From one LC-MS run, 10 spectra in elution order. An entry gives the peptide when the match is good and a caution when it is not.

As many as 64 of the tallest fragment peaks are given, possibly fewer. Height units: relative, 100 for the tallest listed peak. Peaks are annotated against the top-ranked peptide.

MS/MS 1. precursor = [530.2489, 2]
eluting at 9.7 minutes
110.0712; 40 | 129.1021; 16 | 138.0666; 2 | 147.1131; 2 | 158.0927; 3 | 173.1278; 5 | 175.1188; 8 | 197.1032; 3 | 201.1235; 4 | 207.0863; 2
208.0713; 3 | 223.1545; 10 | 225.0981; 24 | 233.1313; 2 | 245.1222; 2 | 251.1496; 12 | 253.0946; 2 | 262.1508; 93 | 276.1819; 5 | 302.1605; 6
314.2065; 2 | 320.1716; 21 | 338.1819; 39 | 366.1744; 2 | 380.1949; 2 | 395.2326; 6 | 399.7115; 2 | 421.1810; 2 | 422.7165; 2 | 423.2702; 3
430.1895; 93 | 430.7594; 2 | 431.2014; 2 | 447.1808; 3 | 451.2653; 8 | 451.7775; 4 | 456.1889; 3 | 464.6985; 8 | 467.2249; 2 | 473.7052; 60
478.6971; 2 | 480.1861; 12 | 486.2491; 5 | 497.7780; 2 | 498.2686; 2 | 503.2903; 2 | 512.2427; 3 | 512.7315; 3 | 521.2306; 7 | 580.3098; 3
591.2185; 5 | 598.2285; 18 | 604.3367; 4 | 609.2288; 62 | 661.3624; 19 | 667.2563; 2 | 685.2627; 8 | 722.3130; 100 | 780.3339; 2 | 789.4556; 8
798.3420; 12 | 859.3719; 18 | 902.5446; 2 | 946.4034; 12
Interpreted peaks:
175.1188	y(1)
262.1508	y(2)
480.1861	y(4)
609.2288	y(5)
722.3130	y(6)
859.3719	y(7)
430.1895	y(7)²⁺
946.4034	y(8)
473.7052	y(8)²⁺
201.1235	b(2)
338.1819	b(3)
451.2653	b(4)
580.3098	b(5)
798.3420	b(7)
158.0927	y(1)-NH3
245.1222	y(2)-NH3
591.2185	y(5)-H2O
421.1810	y(7)-H2O²⁺
464.6985	y(8)-H2O²⁺
320.1716	b(3)-H2O
780.3339	b(7)-H2O
173.1278	a(2)
423.2702	a(4)
197.1032	int. SH-CO
207.0863	int. SH-H2O
223.1545	int. HL-CO
225.0981	int. SH
251.1496	int. HL
380.1949	int. HLE
467.2249	int. SHLE
110.0712	immonium H
Peptide: ISHLECDSR
Match confidence: high, 99%
Theoretical neutral mass: 1058.4815 Da
Backbone bonds with an ion: 7 of 8
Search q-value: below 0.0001
Source protein: UDP-N-acetylmuramoyl-L-alanyl-D-glutamate--2,6-diaminopimelate ligase (murE, B2UPL3)
Taxon: Akkermansia muciniphila

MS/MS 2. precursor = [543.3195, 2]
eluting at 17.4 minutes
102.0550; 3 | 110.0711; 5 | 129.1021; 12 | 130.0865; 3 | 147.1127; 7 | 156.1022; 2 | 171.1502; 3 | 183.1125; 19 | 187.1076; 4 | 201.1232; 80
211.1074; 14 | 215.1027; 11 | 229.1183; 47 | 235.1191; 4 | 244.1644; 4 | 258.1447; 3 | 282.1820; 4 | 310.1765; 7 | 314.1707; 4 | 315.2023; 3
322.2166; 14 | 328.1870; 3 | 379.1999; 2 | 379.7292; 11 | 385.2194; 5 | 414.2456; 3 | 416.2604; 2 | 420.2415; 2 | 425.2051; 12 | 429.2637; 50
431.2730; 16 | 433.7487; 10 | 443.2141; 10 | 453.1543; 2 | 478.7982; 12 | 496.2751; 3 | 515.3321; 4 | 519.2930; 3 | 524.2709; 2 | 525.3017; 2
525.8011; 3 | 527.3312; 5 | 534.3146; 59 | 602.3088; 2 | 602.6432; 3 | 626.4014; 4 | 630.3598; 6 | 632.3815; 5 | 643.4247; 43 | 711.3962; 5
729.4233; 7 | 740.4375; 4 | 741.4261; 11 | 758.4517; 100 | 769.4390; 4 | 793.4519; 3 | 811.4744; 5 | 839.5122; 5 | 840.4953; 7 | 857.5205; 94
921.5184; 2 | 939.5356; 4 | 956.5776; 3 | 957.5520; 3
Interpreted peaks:
147.1127	y(1)
431.2730	y(3)
643.4247	y(5)
322.2166	y(5)²⁺
758.4517	y(6)
379.7292	y(6)²⁺
857.5205	y(7)
429.2637	y(7)²⁺
478.7982	y(8)²⁺
229.1183	b(2)
328.1870	b(3)
443.2141	b(4)
811.4744	b(7)
129.1021	y(1)-H2O
130.0865	y(1)-NH3
258.1447	y(2)-NH3
414.2456	y(3)-NH3
527.3312	y(4)-NH3
626.4014	y(5)-NH3
740.4375	y(6)-H2O
741.4261	y(6)-NH3
839.5122	y(7)-H2O
840.4953	y(7)-NH3
211.1074	b(2)-H2O
310.1765	b(3)-H2O
425.2051	b(4)-H2O
524.2709	b(5)-H2O
793.4519	b(7)-H2O
921.5184	b(8)-H2O
102.0550	a(1)
201.1232	a(2)
534.3146	p-H2O²⁺
187.1076	int. VD-CO
215.1027	int. VD
314.1707	int. VVD
Peptide: EVVDVLRQK
Match confidence: high, 99%
Theoretical neutral mass: 1084.6241 Da
Backbone bonds with an ion: 7 of 8
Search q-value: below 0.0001
Source protein: 2-amino-3-ketobutyrate coenzyme A ligase (kbl, B2ULD3)
Taxon: Akkermansia muciniphila

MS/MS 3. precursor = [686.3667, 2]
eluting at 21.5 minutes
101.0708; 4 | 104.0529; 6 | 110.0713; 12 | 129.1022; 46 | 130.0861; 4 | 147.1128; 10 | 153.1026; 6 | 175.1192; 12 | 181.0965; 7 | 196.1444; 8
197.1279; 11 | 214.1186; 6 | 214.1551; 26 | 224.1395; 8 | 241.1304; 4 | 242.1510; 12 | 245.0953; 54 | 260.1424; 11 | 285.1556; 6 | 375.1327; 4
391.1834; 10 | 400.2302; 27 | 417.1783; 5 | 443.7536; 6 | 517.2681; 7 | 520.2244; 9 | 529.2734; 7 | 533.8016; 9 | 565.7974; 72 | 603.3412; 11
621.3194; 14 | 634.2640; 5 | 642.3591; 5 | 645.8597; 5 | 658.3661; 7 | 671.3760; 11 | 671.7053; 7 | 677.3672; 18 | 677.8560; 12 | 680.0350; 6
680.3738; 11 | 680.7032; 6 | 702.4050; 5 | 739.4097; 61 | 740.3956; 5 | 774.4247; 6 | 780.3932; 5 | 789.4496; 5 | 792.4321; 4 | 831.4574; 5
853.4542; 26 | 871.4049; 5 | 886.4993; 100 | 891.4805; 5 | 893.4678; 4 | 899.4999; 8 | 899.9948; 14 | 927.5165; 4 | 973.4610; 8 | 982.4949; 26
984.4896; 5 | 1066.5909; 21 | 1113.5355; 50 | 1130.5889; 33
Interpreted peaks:
147.1128	y(1)
603.3412	y(6)
702.4050	y(7)
789.4496	y(8)
886.4993	y(9)
443.7536	y(9)²⁺
517.2681	y(10)²⁺
1130.5889	y(11)
565.7974	y(11)²⁺
242.1510	b(2)
984.4896	b(10)
129.1022	y(1)-H2O
130.0861	y(1)-NH3
1066.5909	y(11)-CH4SO
533.8016	y(11)-CH4SO²⁺
224.1395	b(2)-H2O
101.0708	a(1)
214.1551	a(2)
677.3672	p-H2O²⁺
677.8560	p-NH3²⁺
104.0529	immonium M
Peptide: QLPM(+15.99)PSVSGAQIK
Match confidence: high, 99%
Theoretical neutral mass: 1370.7228 Da
Backbone bonds with an ion: 8 of 12
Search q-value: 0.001
Source protein: Beta-hexosaminidase Amuc_2136 (Amuc_2136, B2UPR7)
Taxon: Akkermansia muciniphila

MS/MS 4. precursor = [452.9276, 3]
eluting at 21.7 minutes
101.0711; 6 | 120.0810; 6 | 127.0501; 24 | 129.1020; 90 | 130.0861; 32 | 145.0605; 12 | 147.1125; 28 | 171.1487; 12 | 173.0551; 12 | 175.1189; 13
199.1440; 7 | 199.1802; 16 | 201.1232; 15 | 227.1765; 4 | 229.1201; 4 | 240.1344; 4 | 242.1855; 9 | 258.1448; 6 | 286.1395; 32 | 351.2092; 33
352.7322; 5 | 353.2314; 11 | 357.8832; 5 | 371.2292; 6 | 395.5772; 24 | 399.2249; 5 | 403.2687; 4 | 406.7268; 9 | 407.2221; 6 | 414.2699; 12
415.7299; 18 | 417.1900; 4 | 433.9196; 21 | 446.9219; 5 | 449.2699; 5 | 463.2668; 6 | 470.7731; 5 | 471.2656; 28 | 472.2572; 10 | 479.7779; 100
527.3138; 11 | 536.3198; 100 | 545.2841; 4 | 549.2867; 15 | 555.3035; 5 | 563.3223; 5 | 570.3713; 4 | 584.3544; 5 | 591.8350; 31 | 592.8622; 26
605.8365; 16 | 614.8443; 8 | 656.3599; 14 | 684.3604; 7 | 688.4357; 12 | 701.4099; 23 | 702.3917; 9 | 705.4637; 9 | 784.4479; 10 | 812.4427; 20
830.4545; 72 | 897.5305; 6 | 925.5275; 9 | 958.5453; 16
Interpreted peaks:
147.1125	y(1)
414.2699	y(4)
570.3713	y(5)
701.4099	y(6)
351.2092	y(6)²⁺
830.4545	y(7)
415.7299	y(7)²⁺
958.5453	y(8)
479.7779	y(8)²⁺
536.3198	y(9)²⁺
357.8832	y(9)³⁺
592.8622	y(10)²⁺
395.5772	y(10)³⁺
433.9196	y(11)³⁺
173.0551	b(2)
286.1395	b(3)
399.2249	b(4)
527.3138	b(5)
656.3599	b(6)
472.2572	b(8)²⁺
549.2867	b(10)²⁺
605.8365	b(11)²⁺
129.1020	y(1)-H2O
130.0861	y(1)-NH3
242.1855	y(2)-H2O
812.4427	y(7)-H2O
406.7268	y(7)-H2O²⁺
470.7731	y(8)-H2O²⁺
471.2656	y(8)-NH3²⁺
584.3544	y(10)-NH3²⁺
145.0605	a(2)
258.1448	a(3)
371.2292	a(4)
446.9219	p-H2O³⁺
199.1802	int. IL-CO
201.1232	int. DI-CO
227.1765	int. IL
229.1201	int. DI
417.1900	int. EMR
545.2841	int. KEMR
Peptide: GDILKEMRPGLK
Match confidence: high, 99%
Theoretical neutral mass: 1355.7595 Da
Backbone bonds with an ion: 10 of 11
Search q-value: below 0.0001
Source protein: Phosphoribosylformylglycinamidine synthase subunit PurL (purL, B2UP02)
Taxon: Akkermansia muciniphila

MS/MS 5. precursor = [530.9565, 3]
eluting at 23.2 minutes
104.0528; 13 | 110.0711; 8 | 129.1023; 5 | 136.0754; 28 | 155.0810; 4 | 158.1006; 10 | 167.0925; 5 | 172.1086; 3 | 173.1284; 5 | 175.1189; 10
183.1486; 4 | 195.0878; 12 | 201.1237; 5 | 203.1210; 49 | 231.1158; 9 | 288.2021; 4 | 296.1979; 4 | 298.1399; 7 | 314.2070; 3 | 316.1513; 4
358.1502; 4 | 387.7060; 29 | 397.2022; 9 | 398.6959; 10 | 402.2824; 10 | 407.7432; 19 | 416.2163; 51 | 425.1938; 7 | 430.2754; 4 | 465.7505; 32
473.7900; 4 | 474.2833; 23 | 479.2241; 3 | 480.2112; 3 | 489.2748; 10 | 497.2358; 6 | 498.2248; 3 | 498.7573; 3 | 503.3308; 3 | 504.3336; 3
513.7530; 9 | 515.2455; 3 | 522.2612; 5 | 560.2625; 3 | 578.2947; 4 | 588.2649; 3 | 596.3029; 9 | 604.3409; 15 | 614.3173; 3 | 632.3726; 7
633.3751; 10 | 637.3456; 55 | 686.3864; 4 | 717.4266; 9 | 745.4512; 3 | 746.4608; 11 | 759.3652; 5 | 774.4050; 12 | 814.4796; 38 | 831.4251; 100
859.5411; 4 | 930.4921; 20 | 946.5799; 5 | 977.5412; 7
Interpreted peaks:
402.2824	y(3)
604.3409	y(5)
717.4266	y(6)
814.4796	y(7)
407.7432	y(7)²⁺
977.5412	y(8)
489.2748	y(8)²⁺
515.2455	b(5)
614.3173	b(6)
129.1023	y(1)-H2O
497.2358	b(5)-H2O
498.2248	b(5)-NH3
596.3029	b(6)-H2O
759.3652	b(7)-H2O
172.1086	a(2)
298.1399	int. VDT-H2O
316.1513	int. VDT
136.0754	immonium Y
Peptide: QAVDTVYPLSDVRK
Match confidence: fairly high, 90%
Theoretical neutral mass: 1589.8413 Da
Backbone bonds with an ion: 6 of 13
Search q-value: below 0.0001
Source protein: enoyl-[acyl-carrier-protein] reductase (Amuc_1190, B2URD0)
Taxon: Akkermansia muciniphila
Likely also present: MVGHYWLR/2 at m/z 531.27, with y(1) 175.1189, b(2) 231.1158, y(2) 288.2021, b(4) 425.1938, y(3) 474.2833, b(5) 588.2649, y(4) 637.3456, y(5) 774.4050, y(6) 831.4251, y(7) 930.4921

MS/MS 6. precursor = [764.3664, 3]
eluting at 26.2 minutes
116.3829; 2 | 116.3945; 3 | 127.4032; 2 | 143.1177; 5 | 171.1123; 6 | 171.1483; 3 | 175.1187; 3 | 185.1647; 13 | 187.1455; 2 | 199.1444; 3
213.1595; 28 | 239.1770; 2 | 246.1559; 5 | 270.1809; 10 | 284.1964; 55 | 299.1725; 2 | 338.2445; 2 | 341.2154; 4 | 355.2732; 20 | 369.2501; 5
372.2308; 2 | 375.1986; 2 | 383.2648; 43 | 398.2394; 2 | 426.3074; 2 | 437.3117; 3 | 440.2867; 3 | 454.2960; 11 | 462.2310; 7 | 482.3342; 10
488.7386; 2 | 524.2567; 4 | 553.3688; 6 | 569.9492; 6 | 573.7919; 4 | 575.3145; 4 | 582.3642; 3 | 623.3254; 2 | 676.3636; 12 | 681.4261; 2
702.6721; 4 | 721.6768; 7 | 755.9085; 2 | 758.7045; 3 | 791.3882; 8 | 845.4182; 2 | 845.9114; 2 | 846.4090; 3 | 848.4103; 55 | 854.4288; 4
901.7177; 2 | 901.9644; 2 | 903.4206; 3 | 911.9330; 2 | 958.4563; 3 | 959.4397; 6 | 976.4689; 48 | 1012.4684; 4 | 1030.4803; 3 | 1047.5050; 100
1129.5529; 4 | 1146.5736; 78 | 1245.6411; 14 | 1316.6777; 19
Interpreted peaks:
175.1187	y(1)
372.2308	y(6)²⁺
854.4288	y(15)²⁺
911.9330	y(16)²⁺
702.6721	y(18)³⁺
721.6768	y(19)³⁺
845.4182	y(15)-H2O²⁺
845.9114	y(15)-NH3²⁺
903.4206	y(16)-NH3²⁺
758.7045	p-NH3³⁺
846.4090	y(15)-NH3²⁺ 13C
Peptide: GAGPWDGEYSGEARDRVEALR
Match confidence: low, 60%
Likely also present: VLAVVAQGDTLSEAR/2 at m/z 764.92, with b(2) 213.1595, y(2) 246.1559, b(3) 284.1964, y(3) 375.1986, b(4) 383.2648, y(4) 462.2310, b(5) 482.3342, b(6) 553.3688, y(5) 575.3145, y(6) 676.3636, b(7) 681.4261, y(7) 791.3882, y(8) 848.4103, y(9) 976.4689, y(10) 1047.5050, y(11) 1146.5736, y(12) 1245.6411, y(13) 1316.6777

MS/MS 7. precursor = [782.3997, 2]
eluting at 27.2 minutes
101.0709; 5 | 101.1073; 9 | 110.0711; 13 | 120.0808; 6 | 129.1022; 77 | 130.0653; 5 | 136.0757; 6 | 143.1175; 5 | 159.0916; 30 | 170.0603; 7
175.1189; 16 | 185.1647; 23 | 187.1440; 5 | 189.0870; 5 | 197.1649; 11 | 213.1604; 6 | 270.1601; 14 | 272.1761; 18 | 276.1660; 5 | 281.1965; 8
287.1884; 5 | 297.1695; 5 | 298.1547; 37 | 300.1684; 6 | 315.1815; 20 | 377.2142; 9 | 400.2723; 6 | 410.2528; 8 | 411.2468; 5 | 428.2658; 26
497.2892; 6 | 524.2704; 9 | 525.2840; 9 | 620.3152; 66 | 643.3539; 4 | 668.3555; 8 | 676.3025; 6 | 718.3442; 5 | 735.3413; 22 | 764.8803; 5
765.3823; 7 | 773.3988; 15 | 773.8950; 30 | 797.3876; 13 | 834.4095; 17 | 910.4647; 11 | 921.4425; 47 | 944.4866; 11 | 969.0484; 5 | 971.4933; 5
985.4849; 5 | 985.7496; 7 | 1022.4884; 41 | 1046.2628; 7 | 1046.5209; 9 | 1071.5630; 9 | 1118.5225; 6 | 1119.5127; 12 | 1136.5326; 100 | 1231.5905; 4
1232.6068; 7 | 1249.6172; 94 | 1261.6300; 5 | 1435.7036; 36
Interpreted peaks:
175.1189	y(1)
276.1660	y(2)
377.2142	y(3)
620.3152	y(5)
735.3413	y(6)
834.4095	y(7)
921.4425	y(8)
1022.4884	y(9)
1136.5326	y(10)
1249.6172	y(11)
1435.7036	y(12)
315.1815	b(2)
428.2658	b(3)
643.3539	b(5)
944.4866	b(8)
1118.5225	y(10)-H2O
1119.5127	y(10)-NH3
297.1695	b(2)-H2O
298.1547	b(2)-NH3
410.2528	b(3)-H2O
525.2840	b(4)-NH3
101.1073	a(1)
287.1884	a(2)
400.2723	a(3)
773.3988	p-H2O²⁺
189.0870	int. TS
272.1761	int. WI-CO
300.1684	int. WI
159.0916	immonium W
Peptide: KWINTSVDGWTTR
Match confidence: high, 99%
Theoretical neutral mass: 1562.7841 Da
Backbone bonds with an ion: 11 of 12
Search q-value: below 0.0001
Source protein: Outer membrane autotransporter barrel domain protein (Amuc_1283, B2URM3)
Taxon: Akkermansia muciniphila

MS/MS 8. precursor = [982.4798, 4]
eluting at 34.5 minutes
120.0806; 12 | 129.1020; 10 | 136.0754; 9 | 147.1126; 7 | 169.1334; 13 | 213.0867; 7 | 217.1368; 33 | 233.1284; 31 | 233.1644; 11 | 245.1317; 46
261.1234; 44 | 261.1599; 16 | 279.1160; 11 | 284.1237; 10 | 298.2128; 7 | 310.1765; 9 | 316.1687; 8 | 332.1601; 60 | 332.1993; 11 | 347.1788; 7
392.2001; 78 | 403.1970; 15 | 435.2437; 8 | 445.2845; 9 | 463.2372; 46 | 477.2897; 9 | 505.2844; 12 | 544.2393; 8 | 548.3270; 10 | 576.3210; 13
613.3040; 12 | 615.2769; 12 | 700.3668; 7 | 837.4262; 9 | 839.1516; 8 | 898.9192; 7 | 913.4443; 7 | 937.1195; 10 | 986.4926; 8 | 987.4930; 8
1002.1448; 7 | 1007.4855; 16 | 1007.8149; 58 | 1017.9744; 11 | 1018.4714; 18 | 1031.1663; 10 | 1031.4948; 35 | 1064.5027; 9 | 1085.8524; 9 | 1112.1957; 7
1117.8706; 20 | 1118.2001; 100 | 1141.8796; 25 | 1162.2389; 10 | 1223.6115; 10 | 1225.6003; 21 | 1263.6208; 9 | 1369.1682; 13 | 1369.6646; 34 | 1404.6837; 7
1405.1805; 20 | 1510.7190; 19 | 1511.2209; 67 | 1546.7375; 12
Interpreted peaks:
147.1126	y(1)
310.1765	y(2)
700.3668	y(5)
837.4262	y(6)
1225.6003	y(9)
613.3040	y(9)²⁺
1017.9744	y(17)²⁺
1369.1682	y(23)²⁺
1404.6837	y(24)²⁺
1510.7190	y(26)²⁺
1007.4855	y(26)³⁺
1031.1663	y(27)³⁺
1117.8706	y(29)³⁺
245.1317	b(2)
392.2001	b(3)
505.2844	b(4)
576.3210	b(5)
129.1020	y(1)-H2O
217.1368	a(2)
477.2897	a(4)
548.3270	a(5)
284.1237	int. APD
332.1601	int. APY
332.1993	int. FLA
403.1970	int. APYA
463.2372	int. MFLA
544.2393	int. PYAPD
615.2769	int. PYAPDA
120.0806	immonium F
136.0754	immonium Y
1018.4714	y(17)²⁺ 13C
1031.4948	y(27)³⁺ 13C
1369.6646	y(23)²⁺ 13C
1405.1805	y(24)²⁺ 13C
Peptide: IMFLAPYAPDAPDFSKKPYTGNGGYPQYHYNIYK
Match confidence: fairly high, 90%
Theoretical neutral mass: 3925.8814 Da
Backbone bonds with an ion: 14 of 33
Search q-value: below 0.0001
Source protein: ATP-grasp domain-containing protein (Amuc_0730, B2UQ32)
Taxon: Akkermansia muciniphila

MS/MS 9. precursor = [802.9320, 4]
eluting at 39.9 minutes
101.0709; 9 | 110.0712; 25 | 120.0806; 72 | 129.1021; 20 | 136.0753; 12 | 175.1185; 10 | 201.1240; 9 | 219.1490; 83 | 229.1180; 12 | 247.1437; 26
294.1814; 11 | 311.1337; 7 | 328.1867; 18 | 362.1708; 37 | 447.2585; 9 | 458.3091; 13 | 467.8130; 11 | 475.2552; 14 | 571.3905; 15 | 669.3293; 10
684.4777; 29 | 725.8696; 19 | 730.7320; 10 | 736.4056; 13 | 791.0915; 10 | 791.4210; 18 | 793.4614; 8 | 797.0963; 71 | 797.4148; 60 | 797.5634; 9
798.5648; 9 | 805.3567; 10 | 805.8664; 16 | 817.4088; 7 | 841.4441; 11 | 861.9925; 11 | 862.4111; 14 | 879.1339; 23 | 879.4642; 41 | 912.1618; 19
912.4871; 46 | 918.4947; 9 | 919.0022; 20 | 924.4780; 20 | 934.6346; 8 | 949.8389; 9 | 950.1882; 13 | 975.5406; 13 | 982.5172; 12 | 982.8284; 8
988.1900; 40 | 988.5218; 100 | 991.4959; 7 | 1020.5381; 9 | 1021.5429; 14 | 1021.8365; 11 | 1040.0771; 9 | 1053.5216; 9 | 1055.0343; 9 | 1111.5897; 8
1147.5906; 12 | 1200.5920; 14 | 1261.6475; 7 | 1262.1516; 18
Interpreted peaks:
294.1814	y(2)
924.4780	y(7)
1053.5216	y(8)
1200.5920	y(9)
669.3293	y(10)²⁺
725.8696	y(11)²⁺
862.4111	y(14)²⁺
1055.0343	y(17)²⁺
1111.5897	y(18)²⁺
1261.6475	y(21)²⁺
841.4441	y(21)³⁺
879.1339	y(22)³⁺
912.1618	y(23)³⁺
949.8389	y(24)³⁺
988.1900	y(25)³⁺
247.1437	b(2)
362.1708	b(3)
475.2552	b(4)
1021.5429	b(26)³⁺
129.1021	y(1)-H2O
219.1490	a(2)
447.2585	a(4)
328.1867	int. VDL
101.0709	immonium Q
110.0712	immonium H
120.0806	immonium F
879.4642	y(22)³⁺ 13C
988.5218	y(25)³⁺ 13C
1262.1516	y(21)²⁺ 13C
Peptide: FVDLVITQAIKEKASDIHFEPFEKEFK
Match confidence: high, 99%
Theoretical neutral mass: 3207.6856 Da
Backbone bonds with an ion: 15 of 26
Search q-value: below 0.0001
Source protein: Type II secretion system protein E (Amuc_1585, B2ULL8)
Taxon: Akkermansia muciniphila

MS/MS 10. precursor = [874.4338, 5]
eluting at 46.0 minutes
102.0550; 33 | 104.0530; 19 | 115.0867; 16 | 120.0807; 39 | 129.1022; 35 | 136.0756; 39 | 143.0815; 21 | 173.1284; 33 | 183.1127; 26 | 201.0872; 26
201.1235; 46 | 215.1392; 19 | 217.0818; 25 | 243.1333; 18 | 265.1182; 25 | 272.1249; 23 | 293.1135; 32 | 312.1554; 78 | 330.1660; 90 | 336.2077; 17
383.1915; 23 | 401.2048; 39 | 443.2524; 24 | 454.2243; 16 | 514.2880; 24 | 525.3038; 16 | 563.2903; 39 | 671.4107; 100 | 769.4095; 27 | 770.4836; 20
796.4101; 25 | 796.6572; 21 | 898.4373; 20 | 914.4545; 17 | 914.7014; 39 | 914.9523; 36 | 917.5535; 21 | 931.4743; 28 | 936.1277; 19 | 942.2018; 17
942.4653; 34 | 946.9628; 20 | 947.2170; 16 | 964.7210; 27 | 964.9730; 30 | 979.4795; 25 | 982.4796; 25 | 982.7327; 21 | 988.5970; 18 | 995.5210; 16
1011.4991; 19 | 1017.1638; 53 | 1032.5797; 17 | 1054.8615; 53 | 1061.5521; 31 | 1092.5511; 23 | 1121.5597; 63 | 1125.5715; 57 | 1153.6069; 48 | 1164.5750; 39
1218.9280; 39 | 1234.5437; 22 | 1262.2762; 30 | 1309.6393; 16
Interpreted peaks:
671.4107	y(6)
336.2077	y(6)²⁺
770.4836	y(7)
917.5535	y(8)
988.5970	y(9)
931.4743	y(17)²⁺
995.5210	y(18)²⁺
898.4373	y(24)³⁺
936.1277	y(25)³⁺
1017.1638	y(27)³⁺
1054.8615	y(28)³⁺
1092.5511	y(29)³⁺
1121.5597	y(30)³⁺
1164.5750	y(31)³⁺
1218.9280	y(32)³⁺
201.1235	b(2)
330.1660	b(3)
443.2524	b(4)
514.2880	b(5)
129.1022	y(1)-H2O
183.1127	b(2)-H2O
312.1554	b(3)-H2O
173.1284	a(2)
115.0867	int. AA-CO
143.0815	int. AA
201.0872	int. AE
215.1392	int. EL-CO
217.0818	int. SE
243.1333	int. EL
265.1182	int. EY-CO
272.1249	int. AAE
293.1135	int. EY
401.2048	int. SELA
525.3038	int. PKEVA
102.0550	immonium E
120.0807	immonium F
136.0756	immonium Y
Peptide: LSELAAEYESLLNELSEEDKDKPFVNDEGDAFVPKEVAK
Match confidence: fairly high, 90%
Theoretical neutral mass: 4367.1220 Da
Backbone bonds with an ion: 18 of 38
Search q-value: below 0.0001
Source protein: site-specific DNA-methyltransferase (adenine-specific) (Amuc_1915, B2UNL2)
Taxon: Akkermansia muciniphila

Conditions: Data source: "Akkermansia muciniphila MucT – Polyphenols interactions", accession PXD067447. The sample was sourced from Akkermansia muciniphila ATCC BAA-835. Cell pellets lysed by sonication in Tris buffer, proteins reduced, alkylated and trypsin digested; peptides analysed by nanoLC-MS/MS on an nLC1000 with an Orbitrap Exploris 480. Recorded for this sample: strain: MucT (ATCC BAA-835); material: cells; medium: basal medium; treatment: vehicle control; time: 21 h. Peptides were generated by digestion with trypsin. Which instrument and fragmentation? Orbitrap Exploris 480 and HCD.